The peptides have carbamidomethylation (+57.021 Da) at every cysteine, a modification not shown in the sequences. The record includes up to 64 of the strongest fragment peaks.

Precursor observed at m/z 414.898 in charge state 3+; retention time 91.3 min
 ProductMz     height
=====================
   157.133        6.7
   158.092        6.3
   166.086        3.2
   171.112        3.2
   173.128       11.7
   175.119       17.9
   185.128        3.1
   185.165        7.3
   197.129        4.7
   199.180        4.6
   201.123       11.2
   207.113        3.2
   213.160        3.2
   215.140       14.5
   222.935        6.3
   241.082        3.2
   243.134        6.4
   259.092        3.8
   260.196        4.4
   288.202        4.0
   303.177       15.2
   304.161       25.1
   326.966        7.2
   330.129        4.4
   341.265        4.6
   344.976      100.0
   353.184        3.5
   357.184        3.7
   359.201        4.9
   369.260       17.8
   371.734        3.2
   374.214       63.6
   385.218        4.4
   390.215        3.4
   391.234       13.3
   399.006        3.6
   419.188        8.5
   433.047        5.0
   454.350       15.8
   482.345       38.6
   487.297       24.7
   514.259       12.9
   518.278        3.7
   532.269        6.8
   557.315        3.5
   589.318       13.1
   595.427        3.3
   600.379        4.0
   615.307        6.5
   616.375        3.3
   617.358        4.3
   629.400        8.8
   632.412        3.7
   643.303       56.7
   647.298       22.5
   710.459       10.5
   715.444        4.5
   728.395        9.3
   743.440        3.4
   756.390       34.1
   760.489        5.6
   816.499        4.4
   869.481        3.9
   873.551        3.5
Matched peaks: 175.12 is y1, 303.18 is y3, 374.21 is y4, 487.30 is y5, 600.38 is y6, 385.22 is b3, 514.26 is b4, 643.30 is b5, 756.39 is b6, 869.48 is b7, 158.09 is y1-NH3, 357.18 is y4-NH3, 615.31 is a5, 728.40 is a6
Best match: RDIEELIAGAR (very strong)
Modifications: none
Monoisotopic mass: 1241.6728 Da
Cleavages seen: 7 of 10
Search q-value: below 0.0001
Protein match: Cysteine--tRNA ligase (cysS, O67163)
Residues: 158-168
Taxon: Aquifex aeolicus
Precursor neutral mass: 1241.672 Da

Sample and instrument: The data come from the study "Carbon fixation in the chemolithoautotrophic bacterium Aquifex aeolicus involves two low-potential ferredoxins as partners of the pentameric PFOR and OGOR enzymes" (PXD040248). The sample under study is from Aquifex aeolicus. Recorded for this sample: strain: VF5; material: cells; medium: SME mineral medium with thiosulfate under H2/CO2; time: late exponential phase; extract: total protein extract (5% SDS), S-Trap digestion. The digest was prepared with trypsin. Measured on Q Exactive (HCD).